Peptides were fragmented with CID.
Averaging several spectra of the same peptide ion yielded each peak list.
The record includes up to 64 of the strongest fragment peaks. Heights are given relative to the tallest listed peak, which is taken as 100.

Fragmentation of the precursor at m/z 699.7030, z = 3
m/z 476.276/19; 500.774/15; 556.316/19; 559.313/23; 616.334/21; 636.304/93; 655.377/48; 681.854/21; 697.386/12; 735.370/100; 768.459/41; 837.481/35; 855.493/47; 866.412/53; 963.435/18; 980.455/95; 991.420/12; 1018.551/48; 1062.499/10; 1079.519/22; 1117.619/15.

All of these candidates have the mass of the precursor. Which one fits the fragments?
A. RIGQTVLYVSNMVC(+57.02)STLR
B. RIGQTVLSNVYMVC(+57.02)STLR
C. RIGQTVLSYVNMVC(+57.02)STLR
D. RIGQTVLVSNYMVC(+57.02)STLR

C, RIGQTVLSYVNMVC(+57.02)STLR. Totals of matched b and y ions: 12 for A, 10 for B, 15 for C and 9 for D.

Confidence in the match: firm, 99%
Fragment matches: y4 476.276, b9-H2O++ 500.774, b5 556.316, b10++ 559.313, b11++ 616.334, y5 636.304, b6 655.377, b12++ 681.854, y6 735.370, b7 768.459, b8-H2O 837.481, b8 855.493, y7 866.412, y8 980.455, b9 1018.551, y9-NH3 1062.499, y9 1079.519, b10 1117.619